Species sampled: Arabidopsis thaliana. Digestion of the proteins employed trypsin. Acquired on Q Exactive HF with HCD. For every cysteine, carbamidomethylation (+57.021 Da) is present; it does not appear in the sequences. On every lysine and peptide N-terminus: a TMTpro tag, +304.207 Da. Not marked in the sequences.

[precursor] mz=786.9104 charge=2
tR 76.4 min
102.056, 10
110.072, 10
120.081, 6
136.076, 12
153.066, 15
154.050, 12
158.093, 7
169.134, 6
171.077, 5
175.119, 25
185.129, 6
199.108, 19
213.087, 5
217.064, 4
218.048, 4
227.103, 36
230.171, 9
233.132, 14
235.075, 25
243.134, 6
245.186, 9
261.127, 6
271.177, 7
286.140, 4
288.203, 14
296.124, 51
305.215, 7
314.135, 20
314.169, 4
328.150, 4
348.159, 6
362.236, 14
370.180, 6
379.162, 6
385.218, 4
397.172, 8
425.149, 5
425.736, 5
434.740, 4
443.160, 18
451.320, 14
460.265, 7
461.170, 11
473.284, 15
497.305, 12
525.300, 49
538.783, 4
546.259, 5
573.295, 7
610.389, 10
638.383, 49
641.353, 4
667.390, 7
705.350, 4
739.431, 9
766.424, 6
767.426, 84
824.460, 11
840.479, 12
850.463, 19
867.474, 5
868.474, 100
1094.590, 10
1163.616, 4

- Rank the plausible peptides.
  GYIETPESM[+15.9949]LL
Confidence in the match: very strong
Also possible: -

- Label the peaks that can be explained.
  102.056,E immonium
136.076,Y immonium
199.108,int. TP
217.064,int. SM[+15.9949]-H2O
227.103,int. PE
233.132,int. M[+15.9949]L-CO
235.075,int. SM[+15.9949]
243.134,int. IE
245.186,y2
261.127,int. M[+15.9949]L
296.124,int. PES-H2O
305.215,intact tag
314.135,int. PES
328.150,int. ETP
348.159,int. SM[+15.9949]L
362.236,b1
461.170,int. PESM[+15.9949]
497.305,a2
525.300,b2
610.389,a3
638.383,b3
641.353,y6-CH4SO
705.350,y6
739.431,a4
767.426,b4
840.479,a5
850.463,b5-H2O
868.474,b5

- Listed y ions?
  y2 and y6.

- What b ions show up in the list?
  b1, b2, b3, b4 and b5.

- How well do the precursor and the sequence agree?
  m/z calculated: 786.9112. Resulting error: -1.0 ppm.